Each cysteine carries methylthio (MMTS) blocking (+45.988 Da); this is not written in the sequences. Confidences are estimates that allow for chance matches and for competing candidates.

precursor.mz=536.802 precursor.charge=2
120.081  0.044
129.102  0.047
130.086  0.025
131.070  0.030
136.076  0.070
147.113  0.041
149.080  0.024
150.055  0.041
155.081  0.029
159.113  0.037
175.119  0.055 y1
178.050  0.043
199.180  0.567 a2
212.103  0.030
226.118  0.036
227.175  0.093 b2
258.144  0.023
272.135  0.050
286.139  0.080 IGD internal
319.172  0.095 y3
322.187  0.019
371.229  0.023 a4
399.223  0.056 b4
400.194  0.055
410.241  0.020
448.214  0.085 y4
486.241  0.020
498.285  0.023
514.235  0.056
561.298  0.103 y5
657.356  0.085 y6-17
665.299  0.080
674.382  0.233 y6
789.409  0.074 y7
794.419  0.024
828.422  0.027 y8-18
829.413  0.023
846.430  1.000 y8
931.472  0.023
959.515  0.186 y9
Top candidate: IIGDLIEGSR - firm, 99%
Bonds covered: 8 of 9
Species: Marchantia polymorpha
Precursor neutral mass: 1071.589 Da
Residues whose order the peaks leave open: G8-S9

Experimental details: The biological source of the sample is Marchantia polymorpha. Peptides were generated by digestion with trypsin. The spectra come from Orbitrap Exploris 480, and fragmentation was by HCD.